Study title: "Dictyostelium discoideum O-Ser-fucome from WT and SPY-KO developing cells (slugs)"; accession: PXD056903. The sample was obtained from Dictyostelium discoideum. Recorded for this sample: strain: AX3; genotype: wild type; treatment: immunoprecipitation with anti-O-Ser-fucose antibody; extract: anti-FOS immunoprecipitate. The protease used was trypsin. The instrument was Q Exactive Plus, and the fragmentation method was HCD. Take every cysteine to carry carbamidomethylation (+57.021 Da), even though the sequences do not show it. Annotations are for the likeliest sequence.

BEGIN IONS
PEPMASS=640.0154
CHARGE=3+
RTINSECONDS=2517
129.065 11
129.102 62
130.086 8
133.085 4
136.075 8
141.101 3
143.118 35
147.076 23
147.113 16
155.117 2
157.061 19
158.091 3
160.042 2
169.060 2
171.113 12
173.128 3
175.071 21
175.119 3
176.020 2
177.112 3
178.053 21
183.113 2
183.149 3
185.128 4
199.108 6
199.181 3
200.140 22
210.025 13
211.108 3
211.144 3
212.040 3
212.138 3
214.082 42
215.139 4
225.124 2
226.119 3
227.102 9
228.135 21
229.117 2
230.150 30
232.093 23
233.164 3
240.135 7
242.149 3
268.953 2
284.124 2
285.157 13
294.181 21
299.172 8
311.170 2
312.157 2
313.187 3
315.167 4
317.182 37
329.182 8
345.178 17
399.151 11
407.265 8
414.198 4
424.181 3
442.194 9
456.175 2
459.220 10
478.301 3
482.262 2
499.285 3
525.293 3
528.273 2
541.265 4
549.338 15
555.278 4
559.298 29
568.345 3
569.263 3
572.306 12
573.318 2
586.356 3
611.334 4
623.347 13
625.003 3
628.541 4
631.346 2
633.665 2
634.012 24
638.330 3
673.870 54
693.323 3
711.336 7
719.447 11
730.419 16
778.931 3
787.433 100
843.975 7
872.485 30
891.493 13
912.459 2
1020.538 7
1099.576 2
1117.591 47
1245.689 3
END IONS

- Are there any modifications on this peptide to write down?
  No modifications to list.

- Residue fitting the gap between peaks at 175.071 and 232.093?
  The gap comes to 57.022. The residue that fits is glycine (G), residue mass 57.021.

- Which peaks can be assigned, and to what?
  {"129.10": "y1-H2O", "130.09": "y1-NH3", "143.12": "int GI-CO", "147.08": "a2", "147.11": "y1", "157.06": "b2-H2O", "171.11": "int GI", "175.07": "b2", "185.13": "int IA", "199.11": "int PE-CO", "200.14": "int IN-CO", "212.14": "int TK-H2O", "214.08": "b3-H2O", "215.14": "int IT", "227.10": "int PE", "228.14": "int IN", "230.15": "int TK", "232.09": "b3", "242.15": "int GIA", "284.12": "int PEG", "285.16": "int GIN", "294.18": "y2", "311.17": "int NIT-H2O", "313.19": "int GIAA", "317.18": "a4", "329.18": "int NIT", "345.18": "b4", "399.15": "int PEGD", "407.27": "y3", "442.19": "b5-NH3", "456.18": "int PEGDG", "459.22": "b5", "478.30": "y4", "549.34": "y5", "555.28": "b6-NH3", "559.30": "y11++", "572.31": "b6", "623.35": "y12++", "634.01": "parent-H2O+++", "673.87": "y13++", "719.45": "y7", "730.42": "y14++", "787.43": "y15++", "843.98": "y16++", "872.49": "y17++", "891.49": "y9", "1020.54": "y10", "1099.58": "y11-H2O", "1117.59": "y11", "1245.69": "y12"}

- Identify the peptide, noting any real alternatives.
  * SSGINITKPEGDGIAALFK	0.99

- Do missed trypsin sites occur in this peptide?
  No site was missed.

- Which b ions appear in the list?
  b2, b3, b4, b5 and b6.

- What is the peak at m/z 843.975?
  At m/z 843.975 the ion is y16++, which denotes the last 16 residues (INITKPEGDGIAALFK), charge 2+.